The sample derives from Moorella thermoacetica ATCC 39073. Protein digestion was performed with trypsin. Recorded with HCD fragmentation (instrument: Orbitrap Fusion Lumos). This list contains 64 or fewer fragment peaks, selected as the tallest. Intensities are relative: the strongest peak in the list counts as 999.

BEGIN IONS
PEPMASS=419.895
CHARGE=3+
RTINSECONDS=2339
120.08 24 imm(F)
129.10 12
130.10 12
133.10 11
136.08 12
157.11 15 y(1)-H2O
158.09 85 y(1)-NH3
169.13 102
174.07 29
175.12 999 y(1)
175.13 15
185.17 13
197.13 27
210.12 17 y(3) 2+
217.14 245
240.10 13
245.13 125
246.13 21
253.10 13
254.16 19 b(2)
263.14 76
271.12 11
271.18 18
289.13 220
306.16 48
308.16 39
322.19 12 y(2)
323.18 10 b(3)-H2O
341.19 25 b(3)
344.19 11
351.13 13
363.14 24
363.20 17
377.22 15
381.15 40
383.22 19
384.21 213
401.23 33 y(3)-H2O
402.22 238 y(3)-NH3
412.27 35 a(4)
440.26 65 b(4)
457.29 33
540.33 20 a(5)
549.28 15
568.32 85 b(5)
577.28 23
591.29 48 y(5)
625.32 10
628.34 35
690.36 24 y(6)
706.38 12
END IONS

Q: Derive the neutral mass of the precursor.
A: Neutral mass = 3 × (m/z − 1.00728) = 1256.663 Da.

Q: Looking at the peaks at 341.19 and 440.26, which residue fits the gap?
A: Gap 99.07: valine (V), residue mass 99.07.

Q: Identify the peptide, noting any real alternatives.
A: RPSVQVGDPFR
Confidence: 99%

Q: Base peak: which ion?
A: The identity of the m/z 175.12 peak is y(1): the last residue (R), charge 1+.